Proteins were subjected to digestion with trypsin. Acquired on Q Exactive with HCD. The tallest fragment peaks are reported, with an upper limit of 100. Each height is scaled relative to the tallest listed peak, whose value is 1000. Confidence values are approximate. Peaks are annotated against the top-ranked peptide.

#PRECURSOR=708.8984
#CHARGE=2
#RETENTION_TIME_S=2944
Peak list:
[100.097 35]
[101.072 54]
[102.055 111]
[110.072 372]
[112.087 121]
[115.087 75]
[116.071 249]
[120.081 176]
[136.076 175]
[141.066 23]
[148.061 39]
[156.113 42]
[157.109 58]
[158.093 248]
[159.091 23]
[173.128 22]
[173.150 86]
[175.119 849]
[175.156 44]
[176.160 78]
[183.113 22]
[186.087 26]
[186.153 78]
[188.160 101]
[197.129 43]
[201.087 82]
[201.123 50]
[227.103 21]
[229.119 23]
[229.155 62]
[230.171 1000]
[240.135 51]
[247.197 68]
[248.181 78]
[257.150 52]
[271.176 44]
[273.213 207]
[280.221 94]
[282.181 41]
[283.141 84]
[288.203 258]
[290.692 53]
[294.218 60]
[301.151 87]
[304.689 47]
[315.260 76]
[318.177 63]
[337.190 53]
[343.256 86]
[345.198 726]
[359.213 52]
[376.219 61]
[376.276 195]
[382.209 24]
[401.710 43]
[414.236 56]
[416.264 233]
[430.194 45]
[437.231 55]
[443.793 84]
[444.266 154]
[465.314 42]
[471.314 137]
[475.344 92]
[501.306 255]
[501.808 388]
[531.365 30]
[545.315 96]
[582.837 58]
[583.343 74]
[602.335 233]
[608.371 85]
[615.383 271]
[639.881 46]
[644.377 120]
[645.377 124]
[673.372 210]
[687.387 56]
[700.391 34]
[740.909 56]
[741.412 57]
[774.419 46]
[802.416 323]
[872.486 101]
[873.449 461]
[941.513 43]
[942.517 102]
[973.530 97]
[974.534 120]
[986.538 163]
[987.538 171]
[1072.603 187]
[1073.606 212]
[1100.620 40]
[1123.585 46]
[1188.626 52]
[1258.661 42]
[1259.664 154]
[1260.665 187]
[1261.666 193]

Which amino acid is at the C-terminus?
Arginine (R)

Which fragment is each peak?
175.12 (y1 +R); 318.18 (y2 +E(me)); 615.38 (y5 +ALL); 872.49 (y8 +GAE); 973.53 (y9 +T); 1072.60 (y10 +V); 345.20 (b1 +(tmt)-D); 444.27 (b2 +V); 545.32 (b3 +T); 602.34 (b4 +G); 673.37 (b5 +A); 802.42 (b6 +E); 873.45 (b7 +A); 986.54 (b8 +L); 157.11 (y1-H2O); 158.09 (y1-NH3); 301.15 (y2-NH3); 414.24 (y3-NH3); 645.38 (a5); 774.42 (a6); 700.39 (parent-NH3^2); 102.06 (Imm-E); 112.09 (Imm-R-NH3); 230.17 (whole tag); 987.54 (b8+i); 1073.61 (y10+i)

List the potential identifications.
(tmt)-DVTGAEALLE(me)R - 0.90

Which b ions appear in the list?
b1, b2, b3, b4, b5, b6, b7 and b8.

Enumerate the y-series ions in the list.
y1, y2, y5, y8, y9 and y10.

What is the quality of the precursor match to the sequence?
The computed m/z is 708.8984; the error is therefore 0.0 ppm.

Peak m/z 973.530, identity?
m/z 973.530 is due to y9, that is, the last 9 residues (TGAEALLER), charge 1+.